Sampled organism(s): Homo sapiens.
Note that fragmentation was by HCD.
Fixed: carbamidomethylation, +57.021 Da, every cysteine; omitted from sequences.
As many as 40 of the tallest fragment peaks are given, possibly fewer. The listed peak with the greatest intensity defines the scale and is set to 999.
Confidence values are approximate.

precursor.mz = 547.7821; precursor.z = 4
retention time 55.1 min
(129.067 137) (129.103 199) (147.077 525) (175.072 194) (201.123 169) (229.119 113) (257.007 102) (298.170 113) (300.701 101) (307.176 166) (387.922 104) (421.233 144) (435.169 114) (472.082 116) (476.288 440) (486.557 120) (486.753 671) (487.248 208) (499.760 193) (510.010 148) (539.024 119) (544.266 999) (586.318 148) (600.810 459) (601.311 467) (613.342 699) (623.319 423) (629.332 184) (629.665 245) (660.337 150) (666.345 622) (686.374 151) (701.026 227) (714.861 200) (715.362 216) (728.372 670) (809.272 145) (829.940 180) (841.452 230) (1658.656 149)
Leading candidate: SSQEVTKDLLDMIDHTSIR (prob. 99%)
Modified residues: none
Theoretical neutral mass: 2187.0841 Da
Precursor mass error: +6.9 ppm
Matched intensity: 68%
Species: Homo sapiens
Annotated peaks:
147.077 a2
175.072 b2
201.123 VT internal
229.119 EV internal
298.170 y5-18^2
307.176 y5^2
421.233 y7^2
476.288 y4
486.753 y8^2
544.266 y9^2
586.318 y15^3
600.810 y10^2
601.311 y10^2 isotope
613.342 y5
629.332 y16^3
629.665 y16^3 isotope
701.026 y18^3
714.861 y12^2
715.362 y12^2 isotope
728.372 y6
841.452 y7